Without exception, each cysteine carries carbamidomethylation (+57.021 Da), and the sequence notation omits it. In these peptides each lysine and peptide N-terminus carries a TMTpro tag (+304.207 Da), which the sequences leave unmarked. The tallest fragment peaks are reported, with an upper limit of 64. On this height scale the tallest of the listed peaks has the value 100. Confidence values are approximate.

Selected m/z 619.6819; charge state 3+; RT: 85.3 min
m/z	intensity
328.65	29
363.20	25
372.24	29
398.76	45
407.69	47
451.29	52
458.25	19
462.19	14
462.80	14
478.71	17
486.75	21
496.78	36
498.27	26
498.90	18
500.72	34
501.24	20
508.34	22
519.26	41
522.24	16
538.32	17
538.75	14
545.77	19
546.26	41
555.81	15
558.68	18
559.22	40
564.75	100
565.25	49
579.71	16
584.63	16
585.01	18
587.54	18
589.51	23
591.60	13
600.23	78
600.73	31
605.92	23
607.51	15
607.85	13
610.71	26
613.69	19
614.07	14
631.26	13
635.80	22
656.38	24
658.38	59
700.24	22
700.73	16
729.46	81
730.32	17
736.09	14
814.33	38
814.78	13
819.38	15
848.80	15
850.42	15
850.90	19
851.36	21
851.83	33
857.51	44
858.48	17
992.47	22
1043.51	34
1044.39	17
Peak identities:
458.25  y4
658.38  y6 +AE
729.46  y7 +A
857.51  y8 +Q
1043.51  y9 +W
522.24  y9(2+)
519.26  b2 +TL
656.38  b3 +H
328.65  b3(2+)
372.24  b4(2+) +S
814.33  b5 +A
407.69  b5(2+)
500.72  b6(2+) +W
564.75  b7(2+) +Q
600.23  b8(2+) +A
635.80  b9(2+) +A
700.73  b10(2+) +E
736.09  b11(2+) +A
730.32  y7 13C
858.48  y8 13C
1044.39  y9 13C
What it could be:
1) TLHSAWQAAEAVLR - 0.99
Mods: only the fixed ones | Molecular formula: C77[13C]7H134N22[15N]2O23 | Calculated mass: 1856.0229 Da | Mass error: +0.5 ppm | Protein: Uncharacterized protein (KY5_1143c, A0A291Q353) | Observed mass: 1856.024 Da | Residues the ladder does not order: T1-L2, V12-R14

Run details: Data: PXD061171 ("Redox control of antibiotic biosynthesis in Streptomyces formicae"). The analysed material came from Streptomyces formicae. Experimental condition: material: whole-cell biomass; medium: SFM agar; time: 5 days growth. Cleaved with trypsin. The peptide ions were fragmented by CID; the mass spectrometer was Orbitrap Eclipse. The fragment scans are low resolution (about ±0.5 m/z).